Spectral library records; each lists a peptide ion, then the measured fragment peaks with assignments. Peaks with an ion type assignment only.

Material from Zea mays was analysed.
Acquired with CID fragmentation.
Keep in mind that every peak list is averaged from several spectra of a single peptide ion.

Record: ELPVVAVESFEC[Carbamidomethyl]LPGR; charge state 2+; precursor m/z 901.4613
[296.191 146] "internal PVV"
[329.187 314] "y(3)"
[367.227 152] "internal PVVA"
[421.238 140] "b(4)-H2O"
[439.246 242] "b(4)"
[442.269 138] "y(4)"
[520.303 139] "b(5)-H2O"
[538.317 276] "b(5)"
[591.339 158] "b(6)-H2O"
[595.336 167] "internal PVVAVE"
[602.298 156] "y(5)"
[609.352 374] "b(6)"
[708.421 301] "b(7)"
[731.341 273] "y(6)"
[780.387 999] "y(14)++"
[837.456 196] "b(8)"
[878.405 258] "y(7)"
[965.437 395] "y(8)"
[1094.478 419] "y(9)"
[1193.544 330] "y(10)"
[1264.583 279] "y(11)"
[1363.652 114] "y(12)"
ID confidence: very strong

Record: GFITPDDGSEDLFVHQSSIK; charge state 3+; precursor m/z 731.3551
[318.175 137] "b(3)"
[385.124 22] "internal PDDG"
[391.227 49] "a(4)"
[419.221 271] "b(4)"
[429.158 46] "internal TPDD"
[434.253 38] "y(4)"
[562.314 56] "y(5)"
[601.195 28] "internal PDDGSE"
[625.623 180] "y(17)+++"
[625.955 243] "y(17)+++ isotope"
[699.368 177] "y(6)"
[723.856 81] "y(13)++"
[725.343 102] "precursor-H2O+++"
[781.374 73] "y(14)++"
[798.435 126] "y(7)"
[838.880 68] "y(15)++"
[839.384 97] "y(15)++ isotope"
[878.403 60] "y(16)-H2O++"
[887.407 999] "y(16)++"
[928.926 57] "y(17)-H2O++"
[937.929 563] "y(17)++"
[945.503 110] "y(8)"
[994.470 121] "y(18)++"
[1058.583 30] "y(9)"
[1173.613 35] "y(10)"
ID confidence: very strong

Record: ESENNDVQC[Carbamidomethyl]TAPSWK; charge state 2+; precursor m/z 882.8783
[420.219 75] "y(3)"
[517.268 999] "y(4)"
[588.305 423] "y(5)"
[589.317 124] "y(5) isotope"
[672.201 84] "b(6)-NH3"
[689.221 208] "b(6)"
[689.356 114] "y(6)"
[770.285 133] "b(7)-H2O"
[771.273 284] "b(7)-NH3"
[772.266 121] "b(7)-NH3 isotope"
[849.382 524] "y(7)"
[850.395 207] "y(7) isotope"
[874.362 180] "precursor-NH3++"
[874.860 250] "precursor-NH3++ isotope"
[977.437 273] "y(8)"
[1076.386 101] "b(9)"
[1248.462 216] "b(11)"
[1305.571 40] "y(11)"
ID confidence: very strong

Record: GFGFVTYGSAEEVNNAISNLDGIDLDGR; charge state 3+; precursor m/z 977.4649
[347.159 181] "y(3)"
[409.180 146] "b(4)"
[460.246 131] "y(4)"
[480.251 148] "a(5)"
[508.246 362] "b(5)"
[575.268 642] "y(5)"
[609.293 257] "b(6)"
[644.326 113] "y(12)++"
[644.821 178] "y(12)++ isotope"
[688.353 205] "y(6)"
[745.373 553] "y(7)"
[754.345 227] "b(7)-H2O"
[772.353 321] "b(7)"
[860.398 999] "y(8)"
[971.786 213] "precursor-NH3+++"
[973.481 276] "y(9)"
[1087.523 243] "y(10)"
[1116.487 103] "b(11)"
[1156.551 130] "y(11)-H2O"
[1161.522 102] "y(22)++"
[1174.555 632] "y(11)"
[1287.634 169] "y(12)"
ID confidence: very strong

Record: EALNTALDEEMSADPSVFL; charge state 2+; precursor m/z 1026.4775
[279.164 416] "y(2)"
[431.221 150] "internal PSVF"
[487.193 126] "internal LDEE"
[529.256 145] "b(5)"
[562.316 999] "y(5)"
[582.283 127] "b(6)-H2O"
[600.293 370] "b(6)"
[677.337 443] "y(6)"
[696.340 158] "b(7)-NH3"
[713.375 397] "b(7)"
[828.398 129] "b(8)"
[835.408 282] "y(8)"
[836.425 159] "y(8) isotope"
[957.446 284] "b(9)"
[1017.462 130] "precursor-H2O++"
[1086.480 357] "b(10)"
[1095.474 175] "y(10)"
[1217.515 155] "b(11)"
[1304.558 199] "b(12)"
[1490.605 224] "b(14)"
ID confidence: very strong

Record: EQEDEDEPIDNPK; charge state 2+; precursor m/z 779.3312
[240.093 136] "b(2)-H2O"
[244.161 94] "y(2)"
[258.103 90] "b(2)"
[358.201 100] "y(3)"
[369.134 112] "b(3)-H2O"
[374.113 49] "internal EDE"
[387.149 91] "b(3)"
[473.227 122] "y(4)"
[484.162 154] "b(4)-H2O"
[502.169 62] "b(4)"
[586.307 78] "y(5)"
[613.200 148] "b(5)-H2O"
[631.210 72] "b(5)"
[650.770 53] "y(11)++"
[683.362 999] "y(6)"
[705.793 41] "y(12)-H2O++"
[706.290 69] "y(12)-NH3++"
[728.226 150] "b(6)-H2O"
[746.238 79] "b(6)"
[770.805 115] "precursor-NH3++"
[794.393 48] "y(7)-H2O"
[812.404 321] "y(7)"
[857.268 97] "b(7)-H2O"
[875.276 106] "b(7)"
[909.417 55] "y(8)-H2O"
[927.428 364] "y(8)"
[1038.468 75] "y(9)-H2O"
[1056.467 150] "y(9)"
[1171.496 232] "y(10)"
[1300.542 166] "y(11)"
ID confidence: very strong